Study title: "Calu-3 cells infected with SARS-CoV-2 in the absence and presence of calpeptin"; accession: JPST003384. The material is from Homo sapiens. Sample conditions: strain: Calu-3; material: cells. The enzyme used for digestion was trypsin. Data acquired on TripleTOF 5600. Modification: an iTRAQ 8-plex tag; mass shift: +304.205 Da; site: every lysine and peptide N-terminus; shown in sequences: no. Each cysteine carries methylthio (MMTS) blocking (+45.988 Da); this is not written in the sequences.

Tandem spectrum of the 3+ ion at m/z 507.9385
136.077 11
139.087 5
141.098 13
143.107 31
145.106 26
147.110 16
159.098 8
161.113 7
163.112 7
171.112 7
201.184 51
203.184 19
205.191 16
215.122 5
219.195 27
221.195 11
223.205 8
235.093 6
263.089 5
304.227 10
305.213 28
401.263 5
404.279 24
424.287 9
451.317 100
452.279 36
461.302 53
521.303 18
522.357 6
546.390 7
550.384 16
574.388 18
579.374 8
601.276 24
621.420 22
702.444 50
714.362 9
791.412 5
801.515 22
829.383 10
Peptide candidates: {"FCLDNGAK": "almost certain"}
Formula: C52[13C]14H108N16[15N]2O18S2
Error: -0.3 ppm
Share of listed intensity explained: 31%
Backbone bonds with an ion: 7 of 7
Protein: Phosphoglycerate kinase 1 (PGK1, P00558)
Protein positions: 49-56
Protein's organism: Homo sapiens
Order taken from the database: none
Identified fragments:
y1+: 451.317
b1+: 452.279
intact tag: 305.213
b2+: 601.276
b4+: 829.383
a1+: 424.287
b3+: 714.362
y3+: 579.374
y2+: 522.357
y5-NH3+: 791.412